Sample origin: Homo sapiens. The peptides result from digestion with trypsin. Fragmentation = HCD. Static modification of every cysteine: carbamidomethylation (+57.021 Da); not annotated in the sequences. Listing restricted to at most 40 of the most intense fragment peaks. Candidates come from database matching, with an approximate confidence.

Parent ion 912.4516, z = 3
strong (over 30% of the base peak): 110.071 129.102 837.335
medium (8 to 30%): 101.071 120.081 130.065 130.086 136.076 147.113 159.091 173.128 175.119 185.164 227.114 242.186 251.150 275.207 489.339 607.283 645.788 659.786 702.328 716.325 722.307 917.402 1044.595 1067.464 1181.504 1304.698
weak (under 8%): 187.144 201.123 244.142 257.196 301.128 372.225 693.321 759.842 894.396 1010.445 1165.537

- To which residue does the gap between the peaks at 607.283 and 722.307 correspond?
  Here the gap is 115.024, a match for aspartate (D) with its residue mass of 115.027.

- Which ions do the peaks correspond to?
  147.113 y1, 275.207 y2, 489.339 y4, 1304.698 y10, 244.142 b2, 607.283 b5, 722.307 b6, 837.335 b7, 1181.504 b10, 659.786 b11^2+, 716.325 b12^2+, 759.842 b13^2+, 917.402 b15^2+, 1010.445 b16^2+, 1067.464 b17^2+, 129.102 y1-H2O, 130.086 y1-NH3, 257.196 y2-H2O, 227.114 b2-NH3, 173.128 internal LS-CO, 201.123 internal LS, 242.186 internal IK, 251.150 internal HL, 301.128 internal WN, 110.071 imm(H), 120.081 imm(F), 159.091 imm(W)

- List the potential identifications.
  {"SRFTDDDKTDHLSWEWNLTIKK": 0.99}

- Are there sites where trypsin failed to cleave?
  n = 3; after R2, K8 and K21.

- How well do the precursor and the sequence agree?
  By calculation the m/z is 912.4523, which means an error of -0.8 ppm.